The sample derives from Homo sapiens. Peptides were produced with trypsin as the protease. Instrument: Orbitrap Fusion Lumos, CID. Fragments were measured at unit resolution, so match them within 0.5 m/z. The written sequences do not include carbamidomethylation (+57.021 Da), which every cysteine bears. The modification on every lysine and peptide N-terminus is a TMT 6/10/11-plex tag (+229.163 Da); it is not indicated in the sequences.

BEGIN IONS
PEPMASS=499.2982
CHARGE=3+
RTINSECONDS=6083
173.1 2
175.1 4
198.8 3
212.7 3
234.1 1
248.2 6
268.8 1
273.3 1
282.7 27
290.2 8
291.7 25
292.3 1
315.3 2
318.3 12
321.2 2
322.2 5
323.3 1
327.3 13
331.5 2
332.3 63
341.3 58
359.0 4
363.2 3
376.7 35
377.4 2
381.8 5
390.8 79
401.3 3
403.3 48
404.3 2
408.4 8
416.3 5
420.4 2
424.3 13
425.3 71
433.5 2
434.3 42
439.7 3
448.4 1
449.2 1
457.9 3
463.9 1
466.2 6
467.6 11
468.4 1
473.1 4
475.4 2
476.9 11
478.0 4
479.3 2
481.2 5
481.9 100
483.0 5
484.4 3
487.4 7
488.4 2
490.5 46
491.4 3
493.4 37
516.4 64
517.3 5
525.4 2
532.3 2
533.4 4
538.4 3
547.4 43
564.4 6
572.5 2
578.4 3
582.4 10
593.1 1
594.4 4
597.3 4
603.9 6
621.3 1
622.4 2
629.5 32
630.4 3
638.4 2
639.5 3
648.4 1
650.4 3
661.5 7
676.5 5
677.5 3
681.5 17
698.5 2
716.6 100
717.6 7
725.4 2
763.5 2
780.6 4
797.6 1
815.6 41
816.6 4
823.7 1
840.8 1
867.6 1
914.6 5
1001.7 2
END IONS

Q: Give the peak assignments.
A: 290.2 is y2 +DR, 403.3 is y3 +I, 516.4 is y4 +L, 629.5 is y5 +L, 716.6 is y6 +S, 815.6 is y7 +V, 408.4 is y7^2, 914.6 is y8 +V, 457.9 is y8^2, 1001.7 is y9 +S, 424.3 is b2 +GH, 212.7 is b2^2, 248.2 is b3^2 +A, 582.4 is b4 +S, 291.7 is b4^2, 681.5 is b5 +V, 341.3 is b5^2, 780.6 is b6 +V, 390.8 is b6^2, 867.6 is b7 +S, 434.3 is b7^2, 547.4 is b9^2 +LL, 661.5 is b11^2 +ID, 564.4 is b4-H2O, 282.7 is b4-H2O^2, 425.3 is b7-H2O^2, 481.9 is b8-H2O^2, 493.4 is prec-H2O^3, 404.3 is y3 M+1, 517.3 is y4 M+1, 630.4 is y5 M+1, 717.6 is y6 M+1, 816.6 is y7 M+1

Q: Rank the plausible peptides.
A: GHASVVSLLIDR, firm

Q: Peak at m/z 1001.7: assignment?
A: The m/z 1001.7 peak is y9, meaning the last 9 residues (SVVSLLIDR), charge 1+.

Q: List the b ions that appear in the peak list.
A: b2, b3, b4, b5, b6, b7, b9 and b11.

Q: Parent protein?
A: Ankyrin repeat domain-containing protein 50 (ANKRD50, Q9ULJ7), residues 726 to 737.

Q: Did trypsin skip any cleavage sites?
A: None were missed.